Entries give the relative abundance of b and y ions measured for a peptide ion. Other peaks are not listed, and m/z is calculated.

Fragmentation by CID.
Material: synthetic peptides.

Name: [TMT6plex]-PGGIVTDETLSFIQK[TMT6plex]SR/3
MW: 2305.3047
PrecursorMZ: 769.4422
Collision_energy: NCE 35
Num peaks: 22
441.266 12 b3
547.830 12 y7++
554.350 38 b4
604.372 25 y8++
619.409 12 y3
653.418 50 b5
654.896 62 y9++
719.417 100 y10++
747.467 50 y4
754.466 75 b6
827.454 25 y12++
860.552 25 y5
869.493 100 b7
876.988 25 y13++
933.530 12 y14++
990.552 25 y16++
998.536 38 b8
1007.620 25 y6
1023.088 25 b15++
1066.604 50 b16++
1094.652 38 y7
1099.583 25 b9

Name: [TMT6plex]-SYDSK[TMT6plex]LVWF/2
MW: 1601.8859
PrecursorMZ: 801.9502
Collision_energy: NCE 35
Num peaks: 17
317.202 3 b1
352.166 1 y2
480.266 3 b2
520.295 12 b5++
564.318 2 y4
576.837 56 b6++
595.292 48 b3
626.371 100 b7++
682.325 1 b4
719.411 63 b8++
921.576 2 y5
1008.608 41 y6
1039.582 2 b5
1123.635 4 y7
1152.667 4 b6
1251.735 6 b7
1286.698 3 y8

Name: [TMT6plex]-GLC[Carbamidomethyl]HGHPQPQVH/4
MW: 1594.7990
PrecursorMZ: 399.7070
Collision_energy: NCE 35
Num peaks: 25
156.077 6 y1
240.632 4 y4++
255.145 2 y2
287.192 2 b1
297.820 1 b6+++
330.171 2 b7+++
346.174 1 y9+++
349.186 1 b4++
353.188 65 y6++
372.857 39 b8+++
377.697 4 b5++
383.204 1 y3
437.212 1 y11+++
446.226 100 b6++
447.894 19 b10+++
450.228 4 y8++
480.257 39 y4
480.917 16 b11+++
494.753 2 b7++
518.757 6 y9++
558.782 9 b8++
560.306 4 b3
671.338 7 b10++
697.365 2 b4
754.387 4 b5

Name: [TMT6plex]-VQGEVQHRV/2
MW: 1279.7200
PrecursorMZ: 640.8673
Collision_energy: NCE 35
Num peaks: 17
274.187 4 y2
329.239 23 b1
411.246 10 y3
412.722 6 y7++
457.297 17 b2
476.752 3 y8++
504.277 16 b7++
514.319 11 b3
539.305 21 y4
582.328 100 b8++
643.361 3 b4
742.430 13 b5
767.416 9 y6
824.437 30 y7
870.488 36 b6
952.496 43 y8
1007.547 11 b7

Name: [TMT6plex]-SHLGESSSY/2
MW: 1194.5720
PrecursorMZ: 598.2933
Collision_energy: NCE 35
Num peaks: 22
182.081 9 y1
269.113 15 y2
312.687 8 b4++
317.202 3 b1
356.145 6 y3
377.208 33 b5++
420.724 43 b6++
440.196 15 y8++
443.177 10 y4
454.261 27 b2
464.240 31 b7++
507.756 100 b8++
567.345 75 b3
572.220 13 y5
624.367 8 b4
629.241 5 y6
742.325 9 y7
753.409 29 b5
840.441 13 b6
879.384 2 y8
927.473 8 b7
1014.505 7 b8

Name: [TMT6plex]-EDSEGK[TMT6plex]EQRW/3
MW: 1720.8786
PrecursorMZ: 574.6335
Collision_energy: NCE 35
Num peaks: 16
359.213 6 b1
361.198 2 y2
474.240 58 b2
488.282 2 y5++
489.257 42 y3
516.793 29 y6++
552.800 12 b6++
561.272 10 b3
617.322 96 b7++
618.299 13 y4
624.830 100 y8++
681.351 19 b8++
682.344 10 y9++
690.314 25 b4
747.336 8 b5
759.402 4 b9++

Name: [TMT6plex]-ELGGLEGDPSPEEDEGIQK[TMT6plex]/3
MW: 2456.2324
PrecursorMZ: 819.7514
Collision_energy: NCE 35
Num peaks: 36
359.213 5 b1
376.276 40 y1
402.245 3 y5++
459.758 2 y6++
472.297 6 b2
504.334 100 y2
529.318 8 b3
586.340 5 b4
588.801 6 y8++
617.418 13 y3
637.327 64 y9++
674.440 33 y4
680.843 5 y10++
699.424 17 b5
729.370 53 y11++
786.883 20 y12++
803.482 15 y5
828.466 26 b6
879.915 6 y14++
885.488 10 b7
918.509 13 y6
936.457 3 y15++
964.968 7 y16++
993.479 5 y17++
1000.515 79 b8
1047.552 6 y7
1050.021 2 y18++
1097.568 2 b9
1176.595 2 y8
1184.600 48 b10
1273.647 7 y9
1410.695 6 b12
1457.732 1 y11
1539.738 5 b13
1654.765 2 b14
1840.829 2 b16

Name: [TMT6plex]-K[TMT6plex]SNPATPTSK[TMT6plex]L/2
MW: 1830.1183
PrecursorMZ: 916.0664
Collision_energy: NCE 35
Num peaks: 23
478.800 2 b5++
489.360 8 y2
529.324 3 b6++
576.392 11 y3
577.850 3 b7++
587.428 32 b1
628.374 1 b8++
671.890 2 b9++
674.460 10 b2
677.440 2 y4
774.492 100 y5
788.503 66 b3
850.519 69 b10++
875.540 21 y6
885.556 12 b4
946.577 5 y7
956.593 20 b5
1043.630 60 y8
1057.641 56 b6
1157.673 12 y9
1244.705 28 y10
1255.741 7 b8
1342.773 4 b9

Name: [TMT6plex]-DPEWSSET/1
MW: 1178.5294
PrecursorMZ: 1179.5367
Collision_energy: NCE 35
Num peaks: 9
345.197 17 b1
442.250 2 b2
571.292 45 b3
609.251 3 y5
757.372 47 b4
835.347 34 y7
844.404 39 b5
931.436 27 b6
1060.479 100 b7

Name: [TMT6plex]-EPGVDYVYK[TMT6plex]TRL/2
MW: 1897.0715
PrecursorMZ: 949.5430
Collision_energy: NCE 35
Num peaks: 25
359.213 31 b1
389.251 1 y3
456.266 1 b2
513.287 4 b3
586.355 15 y7++
612.355 5 b4
643.869 1 y8++
721.914 1 y10++
727.382 48 b5
746.509 4 y4
755.421 3 b9++
770.440 100 y11++
805.945 3 b10++
883.996 25 b11++
890.446 4 b6
909.572 8 y5
989.514 4 b7
1008.640 4 y6
1152.578 2 b8
1171.704 61 y7
1286.731 9 y8
1385.799 3 y9
1442.820 2 y10
1509.835 1 b9
1539.873 57 y11

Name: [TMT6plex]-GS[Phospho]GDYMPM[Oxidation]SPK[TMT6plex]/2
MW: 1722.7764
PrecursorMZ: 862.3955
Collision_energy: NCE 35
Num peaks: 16
287.192 2 b1
376.276 7 y1
454.190 6 b2
473.328 22 y2
560.361 8 y3
626.238 24 b4
707.396 1 y4
789.302 14 b5
804.449 100 y5
920.342 49 b6
935.489 11 y6
1098.552 28 y7
1164.430 3 b8
1213.579 1 y8
1251.462 2 b9
1270.601 16 y9

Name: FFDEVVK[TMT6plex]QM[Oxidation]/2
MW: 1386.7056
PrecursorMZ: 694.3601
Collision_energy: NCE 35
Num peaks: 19
294.112 15 y2
295.144 7 b2
375.723 1 y4++
410.171 12 b3
425.257 2 y5++
489.778 3 y6++
539.214 19 b4
547.292 19 y7++
611.837 100 b8++
620.826 10 y8++
638.282 35 b5
651.370 96 y3
737.350 32 b6
750.438 78 y4
849.507 14 y5
978.549 6 y6
1093.576 9 y7
1094.608 62 b7
1222.667 13 b8

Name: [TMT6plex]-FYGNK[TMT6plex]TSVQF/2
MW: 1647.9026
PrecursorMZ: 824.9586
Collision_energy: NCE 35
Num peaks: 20
377.239 7 b1
480.245 2 y4
534.816 9 b5++
540.302 7 b2
581.293 1 y5
585.340 24 b6++
597.323 5 b3
628.856 31 b7++
636.843 2 y9++
678.390 48 b8++
711.366 4 b4
742.419 100 b9++
938.551 3 y6
1052.594 2 y7
1068.624 4 b5
1109.615 10 y8
1169.672 2 b6
1256.704 3 b7
1272.679 10 y9
1355.772 5 b8